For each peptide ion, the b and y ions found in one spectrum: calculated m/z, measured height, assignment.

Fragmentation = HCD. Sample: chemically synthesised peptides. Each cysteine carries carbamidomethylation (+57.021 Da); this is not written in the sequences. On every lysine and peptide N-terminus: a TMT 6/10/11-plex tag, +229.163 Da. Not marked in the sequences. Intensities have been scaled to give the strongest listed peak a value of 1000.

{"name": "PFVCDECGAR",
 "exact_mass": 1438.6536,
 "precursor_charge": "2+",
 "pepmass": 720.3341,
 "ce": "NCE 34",
 "mass": [175.119, 246.156, 303.178, 327.223, 463.208, 474.291, 573.360, 592.251, 707.278, 733.390, 848.417, 867.308, 966.377, 977.460, 1113.445, 1137.491, 1194.512, 1265.549],
 "ab": [540, 30, 90, 30, 420, 330, 390, 1000, 120, 160, 650, 220, 130, 190, 110, 60, 90, 130],
 "label": ["y1", "y2", "y3", "b1", "y4", "b2", "b3", "y5", "y6", "b4", "b5", "y7", "y8", "b6", "y9", "b7", "b8", "b9"]}

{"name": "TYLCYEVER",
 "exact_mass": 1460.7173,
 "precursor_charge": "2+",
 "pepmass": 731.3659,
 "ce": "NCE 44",
 "mass": [175.119, 304.162, 331.218, 403.230, 494.281, 532.273, 607.365, 695.336, 767.396, 855.367, 930.459, 968.451, 1059.502, 1131.514],
 "ab": [1000, 100, 410, 310, 530, 60, 490, 120, 500, 110, 130, 80, 200, 110],
 "label": ["y1", "y2", "b1", "y3", "b2", "y4", "b3", "y5", "b4", "y6", "b5", "y7", "b6", "y8"]}

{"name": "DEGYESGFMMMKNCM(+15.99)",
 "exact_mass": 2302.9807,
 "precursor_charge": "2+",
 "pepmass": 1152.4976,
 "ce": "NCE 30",
 "mass": [326.084, 345.197, 440.127, 474.240, 531.261, 694.325, 797.385, 823.367, 910.399, 928.425, 932.938, 967.421, 989.959, 1059.466, 1069.975, 1114.489, 1190.506, 1245.530, 1376.570, 1481.628, 1507.610, 1610.671, 1830.755],
 "ab": [79, 1000, 56, 798, 348, 584, 202, 955, 472, 191, 809, 281, 865, 169, 686, 472, 180, 416, 371, 180, 180, 79, 90],
 "label": ["y2", "b1", "y3", "b2", "b3", "b4", "y4", "b5", "b6", "y5", "b12^2", "b7", "b13^2", "y6", "b14^2", "b8", "y7", "b9", "b10", "y10", "b11", "y11", "y13"]}

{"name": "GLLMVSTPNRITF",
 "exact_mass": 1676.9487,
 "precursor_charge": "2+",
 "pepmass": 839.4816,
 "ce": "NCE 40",
 "mass": [267.134, 287.192, 374.211, 400.276, 513.360, 644.400, 649.876, 706.418, 743.469, 747.415, 848.462, 931.548, 935.495, 1034.563, 1165.603, 1278.688],
 "ab": [80, 640, 620, 910, 940, 1000, 160, 80, 500, 270, 100, 230, 300, 180, 210, 210],
 "label": ["y2", "b1", "y6^2", "b2", "b3", "b4", "b10^2", "b11^2", "b5", "y6", "y7", "b7", "y8", "y9", "y10", "y11"]}

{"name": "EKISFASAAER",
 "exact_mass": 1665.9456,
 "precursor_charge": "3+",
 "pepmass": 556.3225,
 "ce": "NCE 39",
 "mass": [175.119, 304.162, 358.739, 359.213, 375.199, 415.281, 446.236, 458.797, 532.331, 533.268, 567.850, 604.305, 611.366, 646.884, 654.877, 682.403, 716.471, 746.924, 751.373, 838.405, 916.587, 951.489],
 "ab": [1000, 40, 270, 140, 40, 160, 60, 300, 280, 120, 400, 140, 550, 370, 140, 200, 20, 200, 100, 170, 10, 70],
 "label": ["y1", "y2", "b2^2", "b1", "y3", "b3^2", "y4", "b4^2", "b5^2", "y5", "b6^2", "y6", "b7^2", "b8^2", "y10^2", "b9^2", "b2", "b10^2", "y7", "y8", "b4", "y9"]}